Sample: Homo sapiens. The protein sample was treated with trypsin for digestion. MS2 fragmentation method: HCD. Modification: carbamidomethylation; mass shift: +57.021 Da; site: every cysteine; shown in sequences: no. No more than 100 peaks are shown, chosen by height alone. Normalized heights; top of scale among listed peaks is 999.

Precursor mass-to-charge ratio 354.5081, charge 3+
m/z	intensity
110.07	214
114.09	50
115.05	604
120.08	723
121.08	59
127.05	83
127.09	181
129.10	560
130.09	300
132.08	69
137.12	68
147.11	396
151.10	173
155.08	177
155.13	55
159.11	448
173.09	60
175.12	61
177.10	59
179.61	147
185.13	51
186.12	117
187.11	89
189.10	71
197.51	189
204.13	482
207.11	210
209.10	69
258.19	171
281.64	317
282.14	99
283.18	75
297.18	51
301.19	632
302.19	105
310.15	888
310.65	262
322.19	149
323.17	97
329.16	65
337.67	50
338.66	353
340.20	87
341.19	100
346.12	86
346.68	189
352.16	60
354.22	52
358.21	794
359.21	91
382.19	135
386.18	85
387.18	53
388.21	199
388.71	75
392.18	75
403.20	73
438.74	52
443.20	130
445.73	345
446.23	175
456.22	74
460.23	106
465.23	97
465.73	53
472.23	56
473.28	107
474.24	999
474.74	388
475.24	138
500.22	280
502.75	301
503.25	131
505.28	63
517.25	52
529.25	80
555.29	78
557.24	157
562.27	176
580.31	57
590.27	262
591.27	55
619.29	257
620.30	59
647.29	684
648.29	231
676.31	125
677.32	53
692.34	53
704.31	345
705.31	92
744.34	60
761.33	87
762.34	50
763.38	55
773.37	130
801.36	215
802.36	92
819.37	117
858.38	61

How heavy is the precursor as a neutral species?
1060.502 Da, which is the difference m/z − 1.00728 multiplied by 3.

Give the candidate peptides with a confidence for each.
GGGDRGGFGPGK, probability 99%

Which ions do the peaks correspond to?
b2 = 115.05; Imm-F = 120.08; Imm-F+i = 121.08; internal-GP-CO = 127.09; y1-H2O = 129.10; y1-NH3 = 130.09; y1 = 147.11; y3²⁺ = 151.10; internal-GP = 155.08; y4²⁺ = 179.61; y2-H2O = 186.12; y2-NH3 = 187.11; y2 = 204.13; y3-H2O = 283.18; y3 = 301.19; y3+i = 302.19; internal-GDR = 329.16; y4-H2O = 340.20; y4 = 358.21; y4+i = 359.21; internal-GGDR = 386.18; y8²⁺ = 388.21; y8²⁺+i = 388.71; b5 = 443.20; y9²⁺ = 445.73; y9²⁺+i = 446.23; y10-H2O²⁺ = 465.23; y10-H2O²⁺+i = 465.73; a6 = 472.23; y10²⁺ = 474.24; y10²⁺+i = 474.74; y10²⁺+2i = 475.24; b6 = 500.22; y11²⁺ = 502.75; y11²⁺+i = 503.25; y5 = 505.28; a7 = 529.25; b7 = 557.24; a8 = 676.31; a8+i = 677.32; b8 = 704.31; b8+i = 705.31; b9 = 761.33; b10 = 858.38